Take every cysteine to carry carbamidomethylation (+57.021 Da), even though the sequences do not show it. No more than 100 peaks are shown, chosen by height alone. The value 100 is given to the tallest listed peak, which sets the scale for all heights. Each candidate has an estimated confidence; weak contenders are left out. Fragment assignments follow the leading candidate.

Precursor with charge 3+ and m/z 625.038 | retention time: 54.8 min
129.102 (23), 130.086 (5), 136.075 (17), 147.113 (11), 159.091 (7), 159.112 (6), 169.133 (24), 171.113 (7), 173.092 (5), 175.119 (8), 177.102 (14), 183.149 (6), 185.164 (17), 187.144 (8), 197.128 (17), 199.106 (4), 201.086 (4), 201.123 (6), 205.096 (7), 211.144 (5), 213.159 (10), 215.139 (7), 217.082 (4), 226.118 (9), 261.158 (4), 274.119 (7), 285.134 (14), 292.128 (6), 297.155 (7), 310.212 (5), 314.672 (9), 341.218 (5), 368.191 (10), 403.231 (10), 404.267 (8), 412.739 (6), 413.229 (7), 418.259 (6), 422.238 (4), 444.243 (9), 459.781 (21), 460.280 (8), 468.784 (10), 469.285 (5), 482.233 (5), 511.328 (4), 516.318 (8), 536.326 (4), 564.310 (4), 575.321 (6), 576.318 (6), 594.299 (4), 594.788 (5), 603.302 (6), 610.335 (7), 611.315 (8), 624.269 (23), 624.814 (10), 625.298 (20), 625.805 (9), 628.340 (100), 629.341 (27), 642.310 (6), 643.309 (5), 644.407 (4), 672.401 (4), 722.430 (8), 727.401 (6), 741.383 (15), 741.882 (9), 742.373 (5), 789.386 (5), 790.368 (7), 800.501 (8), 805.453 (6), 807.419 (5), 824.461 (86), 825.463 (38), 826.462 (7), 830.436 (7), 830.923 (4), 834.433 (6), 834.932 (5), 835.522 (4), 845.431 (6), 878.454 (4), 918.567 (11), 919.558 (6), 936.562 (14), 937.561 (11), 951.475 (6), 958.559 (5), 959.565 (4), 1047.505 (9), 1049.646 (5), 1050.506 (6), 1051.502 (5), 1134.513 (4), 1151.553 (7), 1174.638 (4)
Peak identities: y_1+ at 147.11, y_2+ at 261.16, y_4+ at 403.23, y_6+ at 628.34, y_6++ at 314.67, y_7+ at 727.40, y_8+ at 824.46, y_8++ at 412.74, b_2+ at 285.13, b_3+ at 413.23, b_6+ at 722.43, b_7+ at 835.52, b_7++ at 418.26, b_8+ at 936.56, b_8++ at 468.78, b_9+ at 1049.65, y_1-H2O+ at 129.10, y_1-NH3+ at 130.09, y_6-NH3+ at 611.32, y_8-NH3+ at 807.42, b_8-H2O+ at 918.57, b_8-H2O++ at 459.78, b_9-H2O++ at 516.32, internal PV-CO at 169.13, internal PI-CO at 183.15, internal IV-CO at 185.16, internal LT-CO at 187.14, internal PV at 197.13, internal PI at 211.14, internal IV at 213.16, internal LT at 215.14, internal PQ at 226.12, internal PQA at 297.16, internal PIV at 310.21, internal PQAA at 368.19, internal PVPQ at 422.24, internal PQAAN at 482.23, internal PVPQAA at 564.31, b_8-H2O++ 13C at 460.28, b_8++ 13C at 469.29, y_6+ 13C at 629.34, y_8+ 13C at 825.46, y_8+ 13C2 at 826.46, b_8+ 13C at 937.56
Top hit: FHKPIVLTIPVPQAANK (prob. 0.99)
Calculated monoisotopic mass: 1872.0985 Da
Explained intensity: 61%
Bonds covered: 11 of 16
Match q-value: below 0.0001
Stretches of unproven order: F1-H2, P4-V6, P12-Q13
Likely also present: GFSVGSYSESAGVEVIRK (3+), giving b_2+ at 205.10, b_3+ at 292.13, y_5+ at 644.41, y_7+ at 800.50, y_9+ at 958.56, y_11+ at 1174.64

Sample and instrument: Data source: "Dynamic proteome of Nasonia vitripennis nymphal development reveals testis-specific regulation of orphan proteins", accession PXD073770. The sample comes from Nasonia vitripennis. Peptides were generated by digestion with trypsin. Instrument of acquisition: Q Exactive HF.